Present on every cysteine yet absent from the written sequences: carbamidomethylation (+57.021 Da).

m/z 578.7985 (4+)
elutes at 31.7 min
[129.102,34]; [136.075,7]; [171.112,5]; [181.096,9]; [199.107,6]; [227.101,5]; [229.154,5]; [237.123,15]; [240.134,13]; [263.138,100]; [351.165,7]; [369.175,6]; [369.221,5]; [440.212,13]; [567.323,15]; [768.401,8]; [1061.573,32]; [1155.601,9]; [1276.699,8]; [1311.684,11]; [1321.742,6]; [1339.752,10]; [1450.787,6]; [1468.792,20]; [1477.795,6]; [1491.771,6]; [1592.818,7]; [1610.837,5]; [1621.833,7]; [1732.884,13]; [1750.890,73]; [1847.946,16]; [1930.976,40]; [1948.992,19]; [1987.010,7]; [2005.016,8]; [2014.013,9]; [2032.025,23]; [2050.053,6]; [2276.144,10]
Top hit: (pyro)-QKEAPEAKKQKVEGSEPTTPF (high, 90%)
Formula: C102H162N26O35
Calculated mass: 2311.1696 Da
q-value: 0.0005
From protein: Nucleolin (Ncl, P09405)
Protein positions: 289-309
Protein's organism: Mus musculus
Measured neutral mass: 2311.165 Da
Stretches of unproven order: Q1-K2, P5-E13, G14-E16, P20-F21
Marked peaks:
m/z 263.138: y(2)
m/z 240.134: b(2)
m/z 369.175: b(3)
m/z 440.212: b(4)
m/z 1477.795: b(13)
m/z 1750.890: b(16)
m/z 1847.946: b(17)
m/z 1948.992: b(18)
m/z 2050.053: b(19)
m/z 351.165: b(3)-18
m/z 1732.884: b(16)-18
m/z 1930.976: b(18)-18
m/z 2032.025: b(19)-18
m/z 171.112: internal PT-28
m/z 181.096: internal PT-18
m/z 199.107: internal PT
m/z 227.101: internal PE

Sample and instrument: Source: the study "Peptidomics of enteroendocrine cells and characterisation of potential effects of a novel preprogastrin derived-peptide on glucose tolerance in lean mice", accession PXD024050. The sample is from Mus musculus. No enzymatic digestion preceded the measurement of these peptides. MS instrument: Q Exactive.